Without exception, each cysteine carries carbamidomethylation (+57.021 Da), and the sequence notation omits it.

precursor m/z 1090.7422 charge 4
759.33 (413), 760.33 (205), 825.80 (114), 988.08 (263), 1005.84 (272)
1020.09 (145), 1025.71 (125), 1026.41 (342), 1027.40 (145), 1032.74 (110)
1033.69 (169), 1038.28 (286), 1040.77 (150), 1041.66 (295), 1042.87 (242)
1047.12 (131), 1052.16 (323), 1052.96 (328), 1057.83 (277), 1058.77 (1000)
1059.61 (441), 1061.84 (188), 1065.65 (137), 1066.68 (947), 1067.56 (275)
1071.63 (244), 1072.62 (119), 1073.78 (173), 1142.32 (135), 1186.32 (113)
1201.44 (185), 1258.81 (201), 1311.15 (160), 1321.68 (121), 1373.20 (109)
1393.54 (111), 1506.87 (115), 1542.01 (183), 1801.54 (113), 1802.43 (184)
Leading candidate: DEPSEEAPMELGLKDPEEATLSFPAQSLS[+79.9663]PEPVPQEEEK
Conf.: low, 50%
Precursor neutral mass: 4358.940 Da
Peak assignments: 759.33: y6, 760.33: y6+i, 1066.68: prec-H3PO4^4, 1258.81: b23^2, 1506.87: b28^2, 1801.54: b33^2

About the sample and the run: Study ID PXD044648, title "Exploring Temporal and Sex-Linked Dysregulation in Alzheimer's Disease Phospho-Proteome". The sample analysed here came from Mus musculus. Peptides were produced with trypsin as the protease. Tandem mass spectra were obtained on LTQ Orbitrap Elite by means of CID fragmentation. Fragment m/z values are accurate only to about 0.5.